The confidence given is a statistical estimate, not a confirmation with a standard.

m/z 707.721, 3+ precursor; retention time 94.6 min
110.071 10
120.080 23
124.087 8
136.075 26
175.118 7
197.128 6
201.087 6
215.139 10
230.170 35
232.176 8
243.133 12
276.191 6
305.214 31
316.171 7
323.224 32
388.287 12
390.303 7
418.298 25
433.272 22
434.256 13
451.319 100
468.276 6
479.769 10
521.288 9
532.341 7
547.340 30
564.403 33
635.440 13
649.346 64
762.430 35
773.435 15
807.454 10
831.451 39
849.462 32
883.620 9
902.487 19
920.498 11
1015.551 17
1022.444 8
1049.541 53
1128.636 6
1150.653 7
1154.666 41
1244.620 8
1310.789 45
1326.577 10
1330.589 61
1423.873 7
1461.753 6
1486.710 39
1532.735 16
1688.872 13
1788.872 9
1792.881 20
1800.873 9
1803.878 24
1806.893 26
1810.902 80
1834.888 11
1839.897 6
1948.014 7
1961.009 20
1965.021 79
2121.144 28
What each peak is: 451.319 y1 | 564.403 y2 | 635.440 y3 | 1461.753 y10 | 1688.872 y12 | 433.272 b1 | 532.341 b2 | 1486.710 b10 | 1244.620 y8-NH3 | 2121.144 prec | 305.214 cleaved tag
Putative peptide: [TMTpro]-QVQSLTC[Carbamidomethyl]EVDALK[TMTpro] with a sodium ion in place of a proton (+21.982 Da); the site is not settled
Certainty: good

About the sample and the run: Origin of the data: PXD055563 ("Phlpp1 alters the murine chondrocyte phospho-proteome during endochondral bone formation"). This sample is of Mus musculus origin. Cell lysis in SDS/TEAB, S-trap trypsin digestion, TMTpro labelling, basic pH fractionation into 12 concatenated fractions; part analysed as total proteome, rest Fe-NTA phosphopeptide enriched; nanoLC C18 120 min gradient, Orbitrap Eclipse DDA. Experimental condition: material: chondrocytes; extract: total protein (unenriched); fraction: 02. Digest: trypsin.